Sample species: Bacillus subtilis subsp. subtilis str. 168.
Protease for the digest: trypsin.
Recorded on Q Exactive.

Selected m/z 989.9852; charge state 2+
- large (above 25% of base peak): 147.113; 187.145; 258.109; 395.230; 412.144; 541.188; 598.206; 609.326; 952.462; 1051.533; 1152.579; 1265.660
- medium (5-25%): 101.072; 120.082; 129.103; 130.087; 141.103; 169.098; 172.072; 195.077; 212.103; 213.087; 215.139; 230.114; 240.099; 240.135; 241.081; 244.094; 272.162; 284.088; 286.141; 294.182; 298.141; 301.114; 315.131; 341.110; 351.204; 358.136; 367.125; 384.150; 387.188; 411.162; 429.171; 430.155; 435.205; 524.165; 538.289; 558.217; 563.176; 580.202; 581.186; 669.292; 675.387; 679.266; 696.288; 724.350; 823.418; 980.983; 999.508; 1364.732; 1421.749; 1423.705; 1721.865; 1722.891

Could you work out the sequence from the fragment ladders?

The 2+ precursor at m/z 989.9852 corresponds to a neutral mass of 1977.956 Da.

y-ion ladder, read starting at the C-terminus, from H2O plus a proton (19.018):
y1 147.113: +128.095 = K
y2 294.182: +147.069 = F
y3 395.230: +101.048 = T
y4 538.289: +143.059 = E(+14.02)
y5 609.326: +71.037 = A
y6 724.350: +115.024 = D
y7 823.418: +99.068 = V
y8 952.462: +129.044 = E
y9 1051.533: +99.071 = V
y10 1152.579: +101.046 = T
y11 1265.660: +113.081 = L/I
y12 1364.732: +99.072 = V
y13 1421.749: +57.017 = G
y ion 1721.865: +300.116 = a gap (could be H + Y, or N + W, in either order)
Between the last y ion and the whole peptide (MH+): 257.10 = a gap (could be A + W, or E + Q, in either order)

In the b series, reading runs from the N-terminus and begins at a proton (1.007):
b2 258.109: +257.102 = a gap (could be A + W, or E + Q, in either order)
b3 315.131: +57.022 = G
b4 429.171: +114.040 = N
b5 558.217: +129.046 = E

That gives (257.102 Da)GNEGVLTVEVDAE[Methyl]TFK; these steps do not settle the rest. L stands for leucine or isoleucine, which have the same mass.

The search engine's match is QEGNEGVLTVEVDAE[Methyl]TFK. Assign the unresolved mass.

QE accounts for the 257.102 gap (calc. 257.101).
The whole peptide comes to 1977.953 Da, against 1977.956 measured.

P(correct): 90%
Ions assigned: 1265.660 y11, 1152.579 y10, 952.462 y8, 541.188 b5-NH3, 1051.533 y9, 609.326 y5, 598.206 b6-NH3, 412.144 b4-NH3, 395.230 y3, 187.145 internal-LT-CO, 147.113 y1, 258.109 b2, 294.182 y2, 1421.749 y13, 724.350 y6, 696.288 b7-H2O, 230.114 a2, 129.103 y1-H2O, 215.139 internal-LT, 241.081 b2-NH3, 172.072 internal-GN, 301.114 internal-EGN, 823.418 y7, 538.289 y4, 980.983 precursor-H2O^2, 240.099 b2-H2O, 358.136 internal-GNEG, 120.082 imm(F), 315.131 b3, 1364.732 y12, 1721.865 y16, 411.162 b4-H2O, 558.217 b5, 429.171 b4, 286.141 internal-EGV, 101.072 a1, 130.087 y1-NH3, 244.094 internal-NE, 430.155 internal-EGNE